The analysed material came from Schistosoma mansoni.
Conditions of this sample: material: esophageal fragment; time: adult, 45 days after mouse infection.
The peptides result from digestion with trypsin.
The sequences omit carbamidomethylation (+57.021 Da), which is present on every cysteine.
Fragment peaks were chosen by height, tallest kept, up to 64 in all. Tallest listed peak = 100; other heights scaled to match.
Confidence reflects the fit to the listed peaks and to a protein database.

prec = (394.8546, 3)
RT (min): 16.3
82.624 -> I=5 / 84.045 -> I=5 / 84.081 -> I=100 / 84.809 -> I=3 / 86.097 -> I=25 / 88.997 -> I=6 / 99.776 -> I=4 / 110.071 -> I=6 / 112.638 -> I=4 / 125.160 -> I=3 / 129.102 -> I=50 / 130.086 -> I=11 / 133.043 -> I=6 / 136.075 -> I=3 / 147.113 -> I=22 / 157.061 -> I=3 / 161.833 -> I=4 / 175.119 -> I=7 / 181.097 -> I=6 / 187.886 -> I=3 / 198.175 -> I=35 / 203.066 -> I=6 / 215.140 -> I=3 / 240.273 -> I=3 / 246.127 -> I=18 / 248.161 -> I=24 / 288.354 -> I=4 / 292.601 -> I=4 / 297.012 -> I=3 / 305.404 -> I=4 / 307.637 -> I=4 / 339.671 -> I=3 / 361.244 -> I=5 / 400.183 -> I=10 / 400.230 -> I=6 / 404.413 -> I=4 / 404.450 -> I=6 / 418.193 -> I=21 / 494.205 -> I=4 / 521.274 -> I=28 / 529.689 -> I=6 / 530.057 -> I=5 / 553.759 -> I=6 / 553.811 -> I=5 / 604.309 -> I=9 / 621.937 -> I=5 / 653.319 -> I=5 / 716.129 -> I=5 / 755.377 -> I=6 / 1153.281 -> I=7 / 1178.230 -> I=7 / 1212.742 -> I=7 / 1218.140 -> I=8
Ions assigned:
ion	m/z
Imm-K-NH3	84.081
y1-H2O	129.102
y4	521.274
Imm-L/I	86.097
y2	248.161
y1	147.113
b4	418.193
y1-NH3	130.086
b4-H2O	400.183
y5-CH4SO	604.309
Imm-C(cam)	133.043
y3	361.244
Proposed sequence: KSDSPM(+15.99)CITK
Chance of being right: 99%
Alternatives: none close
Mods: oxidation on M6
Error: -0.1 ppm
Intensity explained: 57%
From protein: Tr-type G domain-containing protein (A0A5K4F8X9)
Protein positions: 768-777
Protein's organism: Schistosoma mansoni
Residues whose order the peaks leave open: K1-S4, P5-M6